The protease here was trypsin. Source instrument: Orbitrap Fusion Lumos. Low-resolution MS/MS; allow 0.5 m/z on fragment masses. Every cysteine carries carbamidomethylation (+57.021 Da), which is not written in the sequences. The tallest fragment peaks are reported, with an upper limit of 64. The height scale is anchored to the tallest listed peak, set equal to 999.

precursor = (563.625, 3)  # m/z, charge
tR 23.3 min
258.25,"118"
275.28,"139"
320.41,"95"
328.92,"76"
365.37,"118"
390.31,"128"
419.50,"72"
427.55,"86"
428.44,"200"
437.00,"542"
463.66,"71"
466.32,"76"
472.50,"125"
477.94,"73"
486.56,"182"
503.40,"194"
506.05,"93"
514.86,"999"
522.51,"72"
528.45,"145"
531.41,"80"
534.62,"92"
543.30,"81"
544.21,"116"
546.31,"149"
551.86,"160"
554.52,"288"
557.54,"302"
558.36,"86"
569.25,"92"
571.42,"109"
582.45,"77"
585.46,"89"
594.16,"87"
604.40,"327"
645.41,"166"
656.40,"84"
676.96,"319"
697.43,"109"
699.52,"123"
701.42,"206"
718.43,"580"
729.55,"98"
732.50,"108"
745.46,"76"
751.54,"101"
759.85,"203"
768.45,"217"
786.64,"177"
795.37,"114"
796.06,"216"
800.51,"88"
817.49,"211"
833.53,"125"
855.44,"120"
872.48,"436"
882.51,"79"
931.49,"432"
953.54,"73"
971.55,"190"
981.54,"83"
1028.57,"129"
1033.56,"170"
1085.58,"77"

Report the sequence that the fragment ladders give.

With m/z 563.625 and charge 3+, the precursor has a neutral mass of 1687.853 Da.

With water plus a proton (19.018) as the starting point, the y ladder from the C-terminus reads:
y2 275.28: +256.26 = a mass that would fit K/Q + K/Q
y3 390.31: +115.03 = D
y4 503.40: +113.09 = L/I
y5 604.40: +101.00 = T
y6 718.43: +114.03 = N
y7 817.49: +99.06 = V
y9 1033.56: +216.07 = perhaps D + T, or E + S (order unknown)
Delta (MH+ - last y): 655.30 = an open gap

b ions read from the N-terminal end; the starting point is a proton (1.007):
b ion 365.37: +364.36 = an open gap
b ion 528.45: +163.08 = Y
b ion 656.40: +127.95 = K/Q
b ion 872.48: +216.08 = perhaps D + T, or E + S (order unknown)
b ion 971.55: +99.07 = V
b ion 1085.58: +114.03 = N

These singly charged ions give only part of the sequence: {364.36}Y(K/Q){216.08}VNTLD{256.26}. Mass does not tell L from I, so L stands for either.

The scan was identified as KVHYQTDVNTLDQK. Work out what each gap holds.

364.36 Da is KVH, whose residues add up to 364.222.
216.08 Da is TD, whose residues add up to 216.075.
256.26 Da is QK, whose residues add up to 256.154.
Calculated mass 1687.853 Da; observed 1687.853 Da.

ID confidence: confident, 99%
Fragment ions:
718.43: y6
437.00: b7 2+
872.48: b7
604.40: y5
557.54: precursor-H2O 3+
817.49: y7
701.42: y6-NH3
503.40: y4
971.55: b8
486.56: b8 2+
1033.56: y9
528.45: b4
275.28: y2
390.31: y3
365.37: b3
800.51: y7-NH3
594.16: b10 2+
656.40: b5
543.30: b9 2+
1085.58: b9
328.92: b5 2+
953.54: b8-H2O